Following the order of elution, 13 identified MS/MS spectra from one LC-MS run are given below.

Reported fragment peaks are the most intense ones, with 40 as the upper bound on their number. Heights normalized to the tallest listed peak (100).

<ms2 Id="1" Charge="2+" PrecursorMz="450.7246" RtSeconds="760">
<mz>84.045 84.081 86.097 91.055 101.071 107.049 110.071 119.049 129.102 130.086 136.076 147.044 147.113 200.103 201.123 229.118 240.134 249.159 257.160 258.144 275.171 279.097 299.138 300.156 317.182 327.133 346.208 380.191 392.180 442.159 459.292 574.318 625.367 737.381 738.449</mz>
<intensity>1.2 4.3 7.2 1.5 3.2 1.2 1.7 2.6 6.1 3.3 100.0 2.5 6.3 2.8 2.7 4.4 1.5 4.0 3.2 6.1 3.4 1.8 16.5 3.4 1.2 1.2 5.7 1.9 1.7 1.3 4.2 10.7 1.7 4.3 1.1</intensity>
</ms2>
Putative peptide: YYDLAQK
Confidence: 99%
Theoretical neutral mass: 899.4389 Da
Cleavages seen: 6 of 6
Protein: O-acetylhomoserine/O-acetylserine sulfhydrylase (Cthe_1842, A3DGI4)
Residues whose order the peaks leave open: none
Ions assigned: [(84.045, "immonium Q-17"), (84.081, "immonium K-17"), (86.097, "immonium L/I"), (101.071, "immonium Q"), (129.102, "y(1)-18"), (130.086, "y(1)-17"), (136.076, "immonium Y"), (147.113, "y(1)"), (200.103, "internal AQ"), (201.123, "internal DL-28"), (229.118, "internal DL"), (257.160, "y(2)-18"), (258.144, "y(2)-17"), (275.171, "y(2)"), (279.097, "internal YD"), (299.138, "a(2)"), (300.156, "internal DLA"), (327.133, "b(2)"), (346.208, "y(3)"), (392.180, "internal YDL"), (442.159, "b(3)"), (459.292, "y(4)"), (574.318, "y(5)"), (737.381, "y(6)")]

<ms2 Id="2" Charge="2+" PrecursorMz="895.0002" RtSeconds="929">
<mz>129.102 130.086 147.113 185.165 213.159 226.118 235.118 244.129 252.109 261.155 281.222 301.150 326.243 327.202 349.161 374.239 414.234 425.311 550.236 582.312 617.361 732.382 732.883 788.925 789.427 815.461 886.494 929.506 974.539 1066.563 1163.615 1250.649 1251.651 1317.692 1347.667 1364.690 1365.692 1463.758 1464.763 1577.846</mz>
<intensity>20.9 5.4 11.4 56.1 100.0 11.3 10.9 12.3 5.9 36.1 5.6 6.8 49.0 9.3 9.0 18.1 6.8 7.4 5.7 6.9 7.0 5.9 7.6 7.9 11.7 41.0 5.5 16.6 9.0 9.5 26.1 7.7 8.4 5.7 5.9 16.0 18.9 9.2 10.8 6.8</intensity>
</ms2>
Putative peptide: VIIVNSPHNPTGSVLNK
Confidence: 99%
Theoretical neutral mass: 1787.9894 Da
Cleavages seen: 12 of 16
Protein: Aminotransferase (COPRO5265_1194, B5Y9Q5)
Residues whose order the peaks leave open: V1-I2, P10-T11, G12-V14
Ions assigned: [(129.102, "y(1)-18"), (130.086, "y(1)-17"), (147.113, "y(1)"), (185.165, "a(2)"), (213.159, "b(2)"), (235.118, "internal PH"), (244.129, "y(2)-17"), (252.109, "internal HN"), (261.155, "y(2)"), (301.150, "internal VNS"), (326.243, "b(3)"), (327.202, "internal IVN"), (349.161, "internal PHN"), (374.239, "y(3)"), (414.234, "internal IVNS"), (425.311, "b(4)"), (582.312, "y(11)^2"), (617.361, "y(6)"), (732.382, "y(14)^2"), (732.883, "y(14)^2 13C"), (788.925, "y(15)^2"), (789.427, "y(15)^2 13C"), (815.461, "y(8)"), (886.494, "precursor-17^2"), (929.506, "y(9)"), (974.539, "b(9)"), (1066.563, "y(10)"), (1163.615, "y(11)"), (1250.649, "y(12)"), (1251.651, "y(12) 13C"), (1347.667, "y(13)-17"), (1364.690, "y(13)"), (1365.692, "y(13) 13C"), (1463.758, "y(14)"), (1464.763, "y(14) 13C")]

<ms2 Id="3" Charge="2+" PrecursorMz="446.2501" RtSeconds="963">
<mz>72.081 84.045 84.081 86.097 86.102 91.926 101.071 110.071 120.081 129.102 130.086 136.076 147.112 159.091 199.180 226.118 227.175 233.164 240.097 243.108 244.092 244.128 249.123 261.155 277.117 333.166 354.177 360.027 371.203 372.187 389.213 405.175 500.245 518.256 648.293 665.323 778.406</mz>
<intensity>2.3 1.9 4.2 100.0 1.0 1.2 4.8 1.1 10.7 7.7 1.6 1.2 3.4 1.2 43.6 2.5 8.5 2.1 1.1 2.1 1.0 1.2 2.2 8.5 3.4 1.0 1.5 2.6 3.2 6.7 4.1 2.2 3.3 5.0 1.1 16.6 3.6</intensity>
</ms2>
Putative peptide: LLFEQNK
Confidence: 99%
Theoretical neutral mass: 890.4862 Da
Cleavages seen: 6 of 6
Protein: Glutamate-1-semialdehyde 2,1-aminomutase (hemL, A3DIF3)
Residues whose order the peaks leave open: none
Ions assigned: [(84.045, "immonium E-18"), (84.081, "immonium K-17"), (86.097, "immonium L/I"), (101.071, "immonium Q"), (120.081, "immonium F"), (129.102, "y(1)-18"), (130.086, "y(1)-17"), (147.112, "y(1)"), (199.180, "a(2)"), (227.175, "b(2)"), (243.108, "internal QN"), (244.128, "y(2)-17"), (249.123, "internal FE-28"), (261.155, "y(2)"), (277.117, "internal FE"), (333.166, "y(5)^2"), (371.203, "y(3)-18"), (372.187, "y(3)-17"), (389.213, "y(3)"), (405.175, "internal FEQ"), (500.245, "y(4)-18"), (518.256, "y(4)"), (648.293, "y(5)-17"), (665.323, "y(5)"), (778.406, "y(6)")]

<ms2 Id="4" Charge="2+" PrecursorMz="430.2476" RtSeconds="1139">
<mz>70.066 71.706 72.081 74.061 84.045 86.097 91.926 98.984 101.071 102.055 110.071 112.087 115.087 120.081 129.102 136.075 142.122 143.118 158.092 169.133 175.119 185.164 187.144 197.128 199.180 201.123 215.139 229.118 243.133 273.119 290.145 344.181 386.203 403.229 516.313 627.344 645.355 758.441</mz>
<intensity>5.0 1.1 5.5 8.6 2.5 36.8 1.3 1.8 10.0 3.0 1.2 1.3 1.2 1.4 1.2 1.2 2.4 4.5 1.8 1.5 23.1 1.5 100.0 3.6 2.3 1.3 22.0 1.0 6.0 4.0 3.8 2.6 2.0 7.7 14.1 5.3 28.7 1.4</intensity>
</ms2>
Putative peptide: TLELLDR
Confidence: 99%
Theoretical neutral mass: 858.4811 Da
Cleavages seen: 6 of 6
Protein: Type I phosphodiesterase/nucleotide pyrophosphatase (Cthe_1517, A3DFL6)
Residues whose order the peaks leave open: none
Ions assigned: [(74.061, "a(1)"), (84.045, "immonium E-18"), (86.097, "immonium L/I"), (102.055, "immonium E"), (112.087, "immonium R-17"), (158.092, "y(1)-17"), (175.119, "y(1)"), (187.144, "a(2)"), (197.128, "b(2)-18"), (201.123, "internal LD-28"), (215.139, "b(2)"), (229.118, "internal LD"), (243.133, "internal LE"), (273.119, "y(2)-17"), (290.145, "y(2)"), (344.181, "b(3)"), (386.203, "y(3)-17"), (403.229, "y(3)"), (516.313, "y(4)"), (627.344, "y(5)-18"), (645.355, "y(5)"), (758.441, "y(6)")]

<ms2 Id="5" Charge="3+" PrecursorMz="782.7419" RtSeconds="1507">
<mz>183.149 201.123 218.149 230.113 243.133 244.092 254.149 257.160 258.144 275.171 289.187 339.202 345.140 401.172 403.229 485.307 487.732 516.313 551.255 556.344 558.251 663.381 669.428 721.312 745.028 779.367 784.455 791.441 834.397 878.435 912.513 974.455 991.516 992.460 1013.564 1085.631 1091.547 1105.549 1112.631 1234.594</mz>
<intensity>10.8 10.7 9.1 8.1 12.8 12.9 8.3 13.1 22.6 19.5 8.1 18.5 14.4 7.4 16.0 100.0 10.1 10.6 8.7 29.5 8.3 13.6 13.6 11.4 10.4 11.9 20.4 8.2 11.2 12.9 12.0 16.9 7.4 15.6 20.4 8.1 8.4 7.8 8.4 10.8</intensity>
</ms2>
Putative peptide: NEKGEYLGTIEVTQDIAPIQK
Confidence: 99%
Theoretical neutral mass: 2345.2115 Da
Cleavages seen: 14 of 20
Protein: DUF438 domain-containing protein (Cthe_1509, A3DFK8)
Residues whose order the peaks leave open: N1-E2, K3-E5, G8-T9, P18-I19, Q20-K21
Ions assigned: [(201.123, "internal VT"), (230.113, "internal TQ"), (243.133, "internal IE"), (244.092, "b(2)"), (257.160, "y(2)-18"), (258.144, "y(2)-17"), (275.171, "y(2)"), (339.202, "internal PIQ"), (345.140, "internal TQD"), (485.307, "y(4)"), (487.732, "b(9)-18^2"), (556.344, "y(5)"), (558.251, "b(5)"), (669.428, "y(6)"), (721.312, "b(6)"), (784.455, "y(7)"), (834.397, "b(7)"), (912.513, "y(8)"), (974.455, "b(9)-18"), (992.460, "b(9)"), (1013.564, "y(9)"), (1091.547, "b(20)-18^2"), (1105.549, "b(10)"), (1112.631, "y(10)"), (1234.594, "b(11)")]

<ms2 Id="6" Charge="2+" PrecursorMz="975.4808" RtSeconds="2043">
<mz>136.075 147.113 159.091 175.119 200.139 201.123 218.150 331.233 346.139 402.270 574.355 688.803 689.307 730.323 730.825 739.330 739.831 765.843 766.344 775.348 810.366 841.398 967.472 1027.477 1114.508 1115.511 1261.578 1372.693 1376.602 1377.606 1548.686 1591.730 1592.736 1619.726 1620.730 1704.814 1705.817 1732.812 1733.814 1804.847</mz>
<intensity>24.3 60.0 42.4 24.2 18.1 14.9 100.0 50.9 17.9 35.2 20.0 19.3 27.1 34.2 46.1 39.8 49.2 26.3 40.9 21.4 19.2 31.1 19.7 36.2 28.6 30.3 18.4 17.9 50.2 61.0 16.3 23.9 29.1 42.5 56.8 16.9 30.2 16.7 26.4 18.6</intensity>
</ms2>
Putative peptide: RPGYYGFWSFDTAALAK
Confidence: 99%
Theoretical neutral mass: 1948.9472 Da
Cleavages seen: 10 of 16
Protein: DUF1911 domain-containing protein (Cthe_2826, A3DJ96)
Residues whose order the peaks leave open: R1-F7
Ions assigned: [(136.075, "immonium Y"), (147.113, "y(1)"), (159.091, "immonium W"), (200.139, "y(2)-18"), (201.123, "y(2)-17"), (218.150, "y(2)"), (331.233, "y(3)"), (402.270, "y(4)"), (574.355, "y(6)"), (688.803, "b(11)^2"), (689.307, "b(11)^2 13C"), (730.323, "b(12)-18^2"), (730.825, "b(12)-18^2 13C"), (739.330, "b(12)^2"), (739.831, "b(12)^2 13C"), (765.843, "b(13)-18^2"), (766.344, "b(13)-18^2 13C"), (810.366, "b(14)^2"), (841.398, "b(7)"), (1027.477, "b(8)"), (1114.508, "b(9)"), (1115.511, "b(9) 13C"), (1261.578, "b(10)"), (1376.602, "b(11)"), (1377.606, "b(11) 13C"), (1548.686, "b(13)"), (1591.730, "a(14)"), (1592.736, "a(14) 13C"), (1619.726, "b(14)"), (1620.730, "b(14) 13C"), (1704.814, "a(15)"), (1705.817, "a(15) 13C"), (1732.812, "b(15)"), (1733.814, "b(15) 13C")]

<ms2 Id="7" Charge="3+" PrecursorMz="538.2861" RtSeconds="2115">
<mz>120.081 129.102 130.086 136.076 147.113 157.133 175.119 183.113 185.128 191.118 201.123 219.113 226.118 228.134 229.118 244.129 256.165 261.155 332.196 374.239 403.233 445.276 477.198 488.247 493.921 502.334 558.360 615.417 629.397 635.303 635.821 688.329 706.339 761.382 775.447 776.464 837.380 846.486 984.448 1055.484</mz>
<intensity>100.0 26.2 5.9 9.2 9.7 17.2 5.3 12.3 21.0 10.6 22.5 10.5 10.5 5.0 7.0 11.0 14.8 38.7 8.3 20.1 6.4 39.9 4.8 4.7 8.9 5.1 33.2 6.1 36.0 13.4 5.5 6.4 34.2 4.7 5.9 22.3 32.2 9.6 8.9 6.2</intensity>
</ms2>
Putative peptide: KTFEEAMFALALNK
Confidence: 99%
Theoretical neutral mass: 1611.8331 Da
Cleavages seen: 9 of 13
Protein: cysteine-S-conjugate beta-lyase (COPRO5265_1490, B5Y668)
Residues whose order the peaks leave open: K1-E5
Ions assigned: [(120.081, "immonium F"), (129.102, "y(1)-18"), (130.086, "y(1)-17"), (147.113, "y(1)"), (157.133, "internal AL-28"), (185.128, "internal AL"), (191.118, "internal FA-28"), (219.113, "internal FA"), (228.134, "internal LN"), (244.129, "y(2)-17"), (256.165, "internal ALA"), (261.155, "y(2)"), (332.196, "internal FAL"), (374.239, "y(3)"), (403.233, "internal FALA"), (445.276, "y(4)"), (477.198, "internal FEEA"), (488.247, "b(4)-18"), (558.360, "y(5)"), (629.397, "y(6)"), (635.303, "b(5)"), (688.329, "b(6)-18"), (706.339, "b(6)"), (776.464, "y(7)"), (837.380, "b(7)"), (984.448, "b(8)"), (1055.484, "b(9)")]

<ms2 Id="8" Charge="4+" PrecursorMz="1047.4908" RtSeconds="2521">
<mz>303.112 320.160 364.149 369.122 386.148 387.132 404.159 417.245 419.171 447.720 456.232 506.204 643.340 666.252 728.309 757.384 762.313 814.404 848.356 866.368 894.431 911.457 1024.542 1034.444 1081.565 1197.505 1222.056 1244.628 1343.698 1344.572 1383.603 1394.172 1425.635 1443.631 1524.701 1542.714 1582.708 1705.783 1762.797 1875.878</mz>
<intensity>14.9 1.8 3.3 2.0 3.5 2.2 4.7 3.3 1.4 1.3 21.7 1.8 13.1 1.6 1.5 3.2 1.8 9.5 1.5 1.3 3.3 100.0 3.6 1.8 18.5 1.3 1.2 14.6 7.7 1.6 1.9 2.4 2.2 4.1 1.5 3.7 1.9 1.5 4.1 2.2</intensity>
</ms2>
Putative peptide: NGMTFDLSWYSVPKEEEDKEEETVVYGIPGNPELER
Confidence: 90%
Theoretical neutral mass: 4185.9365 Da
Cleavages seen: 13 of 35
Protein: DUF1911 domain-containing protein (Cthe_2855, A3DJC5)
Residues whose order the peaks leave open: N1-M3, F5-D6, L7-S8, W9-V24, P32-E33, L34-R36
Ions assigned: [(303.112, "b(3)"), (320.160, "internal VYG"), (364.149, "internal TFD"), (386.148, "b(4)-18"), (387.132, "b(4)-17"), (404.159, "b(4)"), (417.245, "y(3)"), (447.720, "y(8)-17^2"), (456.232, "y(8)^2"), (643.340, "y(5)"), (666.252, "b(6)"), (728.309, "internal PKEEED"), (757.384, "y(6)"), (762.313, "b(7)-17"), (814.404, "y(7)"), (848.356, "b(8)-18"), (866.368, "b(8)"), (894.431, "y(8)-17"), (911.457, "y(8)"), (1024.542, "y(9)"), (1034.444, "b(9)-18"), (1081.565, "y(10)"), (1197.505, "b(10)-18"), (1244.628, "y(11)"), (1343.698, "y(12)"), (1383.603, "b(12)-18")]

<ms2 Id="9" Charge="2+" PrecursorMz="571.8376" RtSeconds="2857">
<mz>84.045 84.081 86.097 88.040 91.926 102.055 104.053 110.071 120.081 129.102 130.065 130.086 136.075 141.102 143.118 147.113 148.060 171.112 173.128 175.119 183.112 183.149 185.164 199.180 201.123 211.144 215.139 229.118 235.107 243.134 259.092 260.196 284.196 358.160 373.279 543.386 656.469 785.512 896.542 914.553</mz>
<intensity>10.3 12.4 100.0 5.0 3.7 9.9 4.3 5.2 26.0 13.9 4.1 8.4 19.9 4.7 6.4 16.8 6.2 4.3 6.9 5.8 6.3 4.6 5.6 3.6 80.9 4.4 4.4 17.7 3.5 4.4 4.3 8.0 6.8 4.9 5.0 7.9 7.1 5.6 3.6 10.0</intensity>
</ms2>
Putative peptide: DLEELGLLLK
Confidence: 99%
Theoretical neutral mass: 1141.6594 Da
Cleavages seen: 7 of 9
Protein: Valine--tRNA ligase (valS, A3DC83)
Residues whose order the peaks leave open: D1-L2, G6-L7
Ions assigned: [(84.045, "immonium E-18"), (84.081, "immonium K-17"), (86.097, "immonium L/I"), (88.040, "a(1)"), (102.055, "immonium E"), (129.102, "y(1)-18"), (130.086, "y(1)-17"), (143.118, "internal LG-28"), (147.113, "y(1)"), (171.112, "internal LG"), (201.123, "a(2)"), (215.139, "internal LE-28"), (229.118, "b(2)"), (243.134, "internal LE"), (259.092, "internal EE"), (260.196, "y(2)"), (284.196, "internal LGL"), (358.160, "b(3)"), (373.279, "y(3)"), (543.386, "y(5)"), (656.469, "y(6)"), (785.512, "y(7)"), (896.542, "y(8)-18"), (914.553, "y(8)")]

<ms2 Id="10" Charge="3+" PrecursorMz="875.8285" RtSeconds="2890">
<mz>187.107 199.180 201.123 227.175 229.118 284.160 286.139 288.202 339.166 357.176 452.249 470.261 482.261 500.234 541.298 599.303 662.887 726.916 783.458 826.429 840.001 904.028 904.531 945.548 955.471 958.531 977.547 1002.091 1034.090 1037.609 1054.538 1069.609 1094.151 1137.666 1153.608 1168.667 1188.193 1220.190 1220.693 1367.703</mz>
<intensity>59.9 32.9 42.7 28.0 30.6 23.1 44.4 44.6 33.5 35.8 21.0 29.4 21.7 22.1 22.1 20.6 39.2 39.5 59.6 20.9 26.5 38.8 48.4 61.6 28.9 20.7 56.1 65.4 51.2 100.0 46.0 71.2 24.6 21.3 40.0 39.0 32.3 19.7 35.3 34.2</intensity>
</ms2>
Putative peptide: SVTSLAIM[Oxidation]QLLQRPLGQIVSGEIR
Confidence: 99%
Theoretical neutral mass: 2624.4684 Da
Cleavages seen: 12 of 23
Protein: Oligopeptide transport ATP-binding protein AppD (appD1, L7VMA5)
Residues whose order the peaks leave open: S1-V2, T3-L5, P14-L15, G16-E22, I23-R24
Ions assigned: [(187.107, "b(2)"), (199.180, "internal LL-28"), (201.123, "internal VT"), (227.175, "internal LL"), (288.202, "y(2)"), (357.176, "b(4)-18"), (470.261, "b(5)-18"), (541.298, "b(6)-18"), (662.887, "y(12)^2"), (726.916, "y(13)^2"), (783.458, "y(14)^2"), (840.001, "y(15)^2"), (904.028, "y(16)^2"), (904.531, "y(16)^2 13C"), (945.548, "y(17)-64^2"), (958.531, "y(9)"), (977.547, "y(17)^2"), (1002.091, "y(18)-64^2"), (1034.090, "y(18)^2"), (1037.609, "y(19)-64^2"), (1069.609, "y(19)^2"), (1168.667, "y(11)"), (1188.193, "y(22)-64^2"), (1220.190, "y(22)^2"), (1220.693, "y(22)^2 13C")]

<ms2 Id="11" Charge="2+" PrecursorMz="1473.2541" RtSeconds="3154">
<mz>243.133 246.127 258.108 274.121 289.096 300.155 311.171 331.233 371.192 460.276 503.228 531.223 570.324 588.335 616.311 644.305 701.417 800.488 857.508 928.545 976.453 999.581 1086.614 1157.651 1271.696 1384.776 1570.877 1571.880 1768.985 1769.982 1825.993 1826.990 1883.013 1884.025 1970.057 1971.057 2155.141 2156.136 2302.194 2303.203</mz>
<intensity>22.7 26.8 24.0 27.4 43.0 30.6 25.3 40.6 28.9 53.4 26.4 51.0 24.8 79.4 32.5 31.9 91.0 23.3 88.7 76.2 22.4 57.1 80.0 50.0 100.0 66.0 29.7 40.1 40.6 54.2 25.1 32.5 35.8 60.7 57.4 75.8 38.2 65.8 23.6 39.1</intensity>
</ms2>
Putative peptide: LEGAC[Carbamidomethyl]IFGQSGGPTSVINASAAGVIQEALK
Confidence: 99%
Theoretical neutral mass: 2944.4964 Da
Cleavages seen: 23 of 29
Protein: Pyrophosphate--fructose 6-phosphate 1-phosphotransferase (pfp, A3DCA6)
Residues whose order the peaks leave open: L1-E2, G8-Q9, P13-T14, S15-V16, A28-K30
Ions assigned: [(243.133, "b(2)"), (246.127, "internal C[Carbamidomethyl]I-28"), (258.108, "internal QE"), (274.121, "internal C[Carbamidomethyl]I"), (289.096, "internal GAC[Carbamidomethyl]"), (300.155, "b(3)"), (331.233, "y(3)"), (371.192, "b(4)"), (460.276, "y(4)"), (503.228, "a(5)"), (531.223, "b(5)"), (570.324, "y(5)-18"), (588.335, "y(5)"), (616.311, "a(6)"), (644.305, "b(6)"), (701.417, "y(6)"), (800.488, "y(7)"), (857.508, "y(8)"), (928.545, "y(9)"), (976.453, "b(9)"), (999.581, "y(10)"), (1086.614, "y(11)"), (1157.651, "y(12)"), (1271.696, "y(13)"), (1384.776, "y(14)"), (1570.877, "y(16)"), (1571.880, "y(16) 13C"), (1768.985, "y(18)"), (1769.982, "y(18) 13C"), (1825.993, "y(19)"), (1826.990, "y(19) 13C"), (1883.013, "y(20)"), (1884.025, "y(20) 13C"), (1970.057, "y(21)"), (1971.057, "y(21) 13C"), (2155.141, "y(23)"), (2156.136, "y(23) 13C"), (2302.194, "y(24)"), (2303.203, "y(24) 13C")]

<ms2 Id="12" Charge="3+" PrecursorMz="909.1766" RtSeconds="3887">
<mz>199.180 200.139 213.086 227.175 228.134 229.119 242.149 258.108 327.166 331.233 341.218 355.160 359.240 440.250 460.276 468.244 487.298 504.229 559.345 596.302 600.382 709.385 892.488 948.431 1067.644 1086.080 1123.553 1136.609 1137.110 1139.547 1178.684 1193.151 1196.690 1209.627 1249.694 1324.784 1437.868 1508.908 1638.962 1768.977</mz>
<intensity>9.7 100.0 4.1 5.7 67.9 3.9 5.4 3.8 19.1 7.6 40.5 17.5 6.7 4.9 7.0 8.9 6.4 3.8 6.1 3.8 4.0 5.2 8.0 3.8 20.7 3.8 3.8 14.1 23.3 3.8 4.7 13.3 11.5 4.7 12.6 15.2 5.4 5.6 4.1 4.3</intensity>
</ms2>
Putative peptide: NIIITSSEVMEAIKEPINAIVEAIK
Confidence: 99%
Theoretical neutral mass: 2724.4983 Da
Cleavages seen: 13 of 24
Protein: Cell shape-determining protein MreB (mreB, A3DBK0)
Residues whose order the peaks leave open: N1-I2, S6-V9, M10-E11, P16-I20, A23-K25
Ions assigned: [(199.180, "internal II-28"), (200.139, "a(2)"), (227.175, "internal II"), (228.134, "b(2)"), (229.119, "internal EV"), (331.233, "y(3)"), (341.218, "b(3)"), (460.276, "y(4)"), (559.345, "y(5)"), (1067.644, "y(10)"), (1086.080, "y(20)^2"), (1136.609, "y(21)^2"), (1137.110, "y(21)^2 13C"), (1178.684, "y(11)-18"), (1193.151, "y(22)^2"), (1196.690, "y(11)"), (1249.694, "y(23)^2"), (1324.784, "y(12)"), (1437.868, "y(13)"), (1508.908, "y(14)"), (1768.977, "y(16)")]

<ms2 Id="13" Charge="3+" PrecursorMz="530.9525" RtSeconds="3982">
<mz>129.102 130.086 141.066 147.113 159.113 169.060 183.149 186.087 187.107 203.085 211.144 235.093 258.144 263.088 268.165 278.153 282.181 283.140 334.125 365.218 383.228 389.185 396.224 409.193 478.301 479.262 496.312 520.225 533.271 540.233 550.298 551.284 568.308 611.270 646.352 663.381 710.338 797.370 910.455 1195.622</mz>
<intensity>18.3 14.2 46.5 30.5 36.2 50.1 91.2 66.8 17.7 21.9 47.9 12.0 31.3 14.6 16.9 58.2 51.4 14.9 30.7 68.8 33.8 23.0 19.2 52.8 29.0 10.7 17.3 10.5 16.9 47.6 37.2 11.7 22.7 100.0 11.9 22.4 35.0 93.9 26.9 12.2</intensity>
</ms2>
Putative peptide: ANPIATILSVAMMMK
Confidence: 99%
Theoretical neutral mass: 1589.8343 Da
Cleavages seen: 12 of 14
Protein: 3-isopropylmalate dehydrogenase (leuB, A3DHI2)
Residues whose order the peaks leave open: A1-N2, A5-T6
Ions assigned: [(129.102, "y(1)-18"), (130.086, "y(1)-17"), (147.113, "y(1)"), (159.113, "internal SV-28"), (169.060, "b(2)-17"), (183.149, "internal PI-28"), (186.087, "b(2)"), (187.107, "internal SV"), (203.085, "internal AM"), (211.144, "internal PI"), (235.093, "internal MM-28"), (258.144, "internal SVA"), (263.088, "internal MM"), (278.153, "y(2)"), (282.181, "internal PIA"), (283.140, "b(3)"), (334.125, "internal AMM"), (383.228, "internal PIAT"), (389.185, "internal SVAM"), (396.224, "b(4)"), (409.193, "y(3)"), (496.312, "internal PIATI"), (540.233, "y(4)"), (550.298, "b(6)-18"), (551.284, "b(6)-17"), (568.308, "b(6)"), (611.270, "y(5)"), (663.381, "b(7)-18"), (710.338, "y(6)"), (797.370, "y(7)"), (910.455, "y(8)"), (1195.622, "y(11)")]

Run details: Sample conditions: organism: SEM1b microbial consortium (Ruminiclostridium thermocellum, Coprothermobacter proteolyticus, Methanothermobacter thermautotrophicus and others); material: cells from culture; medium: spruce cellulose medium; time: 18 h. The peptides result from digestion with trypsin. Fragmentation: HCD; instrument: Q Exactive.